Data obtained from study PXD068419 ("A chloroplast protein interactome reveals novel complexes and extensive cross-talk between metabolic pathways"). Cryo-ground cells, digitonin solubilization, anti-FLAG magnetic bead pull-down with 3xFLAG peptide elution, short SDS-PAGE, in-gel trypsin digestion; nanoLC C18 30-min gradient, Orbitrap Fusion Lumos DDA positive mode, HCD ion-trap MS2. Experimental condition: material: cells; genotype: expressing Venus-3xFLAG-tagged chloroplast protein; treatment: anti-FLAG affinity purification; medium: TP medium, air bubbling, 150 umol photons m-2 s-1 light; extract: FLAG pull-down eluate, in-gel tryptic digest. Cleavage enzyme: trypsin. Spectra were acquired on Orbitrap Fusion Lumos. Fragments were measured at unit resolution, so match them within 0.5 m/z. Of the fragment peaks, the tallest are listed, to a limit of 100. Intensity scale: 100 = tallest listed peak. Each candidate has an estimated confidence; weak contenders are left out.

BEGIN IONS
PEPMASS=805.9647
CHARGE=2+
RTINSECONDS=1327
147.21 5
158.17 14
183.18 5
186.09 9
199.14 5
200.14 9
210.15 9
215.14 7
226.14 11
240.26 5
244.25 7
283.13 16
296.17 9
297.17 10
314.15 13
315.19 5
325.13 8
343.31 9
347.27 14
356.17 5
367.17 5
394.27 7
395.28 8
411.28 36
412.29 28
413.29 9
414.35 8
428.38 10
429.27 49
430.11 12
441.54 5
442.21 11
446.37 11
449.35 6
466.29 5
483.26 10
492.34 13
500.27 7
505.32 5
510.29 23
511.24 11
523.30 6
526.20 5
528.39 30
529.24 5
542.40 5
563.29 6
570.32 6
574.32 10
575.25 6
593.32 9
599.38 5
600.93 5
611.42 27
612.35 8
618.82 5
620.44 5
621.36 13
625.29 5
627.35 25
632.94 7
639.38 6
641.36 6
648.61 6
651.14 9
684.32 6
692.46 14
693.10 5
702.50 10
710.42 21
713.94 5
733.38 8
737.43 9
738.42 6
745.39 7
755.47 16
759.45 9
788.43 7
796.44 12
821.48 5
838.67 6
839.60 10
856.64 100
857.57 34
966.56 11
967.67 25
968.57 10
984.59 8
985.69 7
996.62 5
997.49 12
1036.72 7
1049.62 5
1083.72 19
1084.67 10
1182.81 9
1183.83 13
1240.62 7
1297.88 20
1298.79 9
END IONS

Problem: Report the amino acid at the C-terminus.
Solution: Lysine, K.

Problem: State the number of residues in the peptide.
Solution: 15 residues.

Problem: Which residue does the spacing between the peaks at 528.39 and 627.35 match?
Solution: With a residue mass of 99.07, valine (V) matches the gap of 98.96.

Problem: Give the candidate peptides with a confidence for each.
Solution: NAKDVVQPGQKVTVK
Chance of being right: 99%

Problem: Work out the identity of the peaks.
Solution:
147.21 y1
158.17 a2
186.09 b2
296.17 b3-18
297.17 b3-17
314.15 b3
347.27 y3
411.28 b4-18
428.38 y4-18
429.27 b4
430.11 b4 isotope
446.37 y4
500.27 a5
510.29 b5-18
528.39 b5
529.24 b5 isotope
542.40 y10(2+)
574.32 y5
599.38 a6
627.35 b6
702.50 y6
737.43 b7-18
755.47 b7
759.45 y7
838.67 y8-18
839.60 y8-17
856.64 y8
857.57 y8 isotope
966.56 y9-18
967.67 y9-17
968.57 y9-17 isotope
984.59 y9
1083.72 y10
1084.67 y10 isotope
1182.81 y11
1297.88 y12
1298.79 y12 isotope

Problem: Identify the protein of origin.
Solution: Polyprotein of EF-Ts, chloroplastic (PETs, A8J637), residues 103 to 117; the same sequence is also encoded elsewhere (other genes: 2).

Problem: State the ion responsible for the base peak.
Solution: The signal at m/z 856.64 is annotated y8: the last 8 residues (PGQKVTVK), charge 1+.

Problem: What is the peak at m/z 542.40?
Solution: The peak at m/z 542.40 is y10(2+): the last 10 residues (VQPGQKVTVK), charge 2+.